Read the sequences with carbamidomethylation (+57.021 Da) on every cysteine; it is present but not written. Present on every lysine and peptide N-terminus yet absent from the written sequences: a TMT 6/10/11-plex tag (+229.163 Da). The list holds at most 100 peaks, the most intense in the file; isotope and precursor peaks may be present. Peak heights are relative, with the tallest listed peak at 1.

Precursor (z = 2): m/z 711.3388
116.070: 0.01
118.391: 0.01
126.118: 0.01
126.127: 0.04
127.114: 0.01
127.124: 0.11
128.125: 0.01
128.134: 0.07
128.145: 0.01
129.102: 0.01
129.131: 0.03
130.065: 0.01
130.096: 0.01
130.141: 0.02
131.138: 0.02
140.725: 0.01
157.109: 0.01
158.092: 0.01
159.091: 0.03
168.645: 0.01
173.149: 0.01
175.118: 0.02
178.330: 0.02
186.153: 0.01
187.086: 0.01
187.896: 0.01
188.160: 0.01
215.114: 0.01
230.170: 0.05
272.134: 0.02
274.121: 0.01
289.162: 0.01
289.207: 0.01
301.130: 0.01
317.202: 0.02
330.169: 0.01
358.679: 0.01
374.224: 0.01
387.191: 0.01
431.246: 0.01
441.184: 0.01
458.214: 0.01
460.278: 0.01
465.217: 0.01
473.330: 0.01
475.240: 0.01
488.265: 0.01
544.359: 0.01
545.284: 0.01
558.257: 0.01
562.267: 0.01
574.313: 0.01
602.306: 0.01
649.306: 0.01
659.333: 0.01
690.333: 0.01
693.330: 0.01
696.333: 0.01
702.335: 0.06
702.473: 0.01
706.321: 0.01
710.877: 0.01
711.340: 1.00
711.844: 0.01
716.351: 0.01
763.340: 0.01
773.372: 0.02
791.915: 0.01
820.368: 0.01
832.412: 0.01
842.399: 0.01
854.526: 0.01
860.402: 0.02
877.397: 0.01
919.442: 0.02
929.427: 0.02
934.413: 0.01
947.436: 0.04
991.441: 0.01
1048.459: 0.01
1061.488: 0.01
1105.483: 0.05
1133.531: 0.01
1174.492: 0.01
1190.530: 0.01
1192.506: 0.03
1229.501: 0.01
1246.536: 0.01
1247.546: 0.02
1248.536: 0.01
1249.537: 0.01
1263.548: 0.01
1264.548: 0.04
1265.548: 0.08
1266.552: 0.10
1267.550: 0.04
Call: SGGGGGGGGSSWGGR [99%]
PTMs: only the fixed ones
Error: -1.1 ppm
Backbone bonds with an ion: 14 of 14
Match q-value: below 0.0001
Protein's organism: Homo sapiens
Interpreted peaks: 126.118 [tag reporter], 126.127 [tag reporter], 127.124 [tag reporter], 128.125 [tag reporter], 128.134 [tag reporter], 129.131 [tag reporter], 130.141 [tag reporter], 131.138 [tag reporter], 157.109 [y_1-H2O], 158.092 [y_1-NH3], 159.091 [imm W], 175.118 [y_1], 215.114 [y_2-NH3], 230.170 [intact tag], 272.134 [y_3-NH3], 289.162 [y_3], 289.207 [a_1], 301.130 [WGG internal], 317.202 [b_1], 374.224 [b_2], 431.246 [b_3], 458.214 [y_4-NH3], 475.240 [y_4], 488.265 [b_4], 545.284 [b_5], 562.267 [y_5], 574.313 [a_6], 602.306 [b_6], 649.306 [y_6], 659.333 [b_7], 702.335 [precursor-H2O²⁺], 706.321 [y_7], 711.340 [precursor²⁺], 711.844 [precursor²⁺+i], 716.351 [b_8], 763.340 [y_8], 773.372 [b_9], 820.368 [y_9], 832.412 [a_10], 842.399 [b_10-H2O], 860.402 [b_10], 877.397 [y_10], 919.442 [a_11], 929.427 [b_11-H2O], 934.413 [y_11], 947.436 [b_11], 991.441 [y_12], 1048.459 [y_13], 1105.483 [y_14], 1133.531 [b_12], 1190.530 [b_13], 1247.546 [b_14]

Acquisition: The analysed material came from Homo sapiens. Sample details: material: cultured cells. Proteolysis was carried out with trypsin. The peptide ions were fragmented by HCD; the mass spectrometer was Orbitrap Fusion Lumos.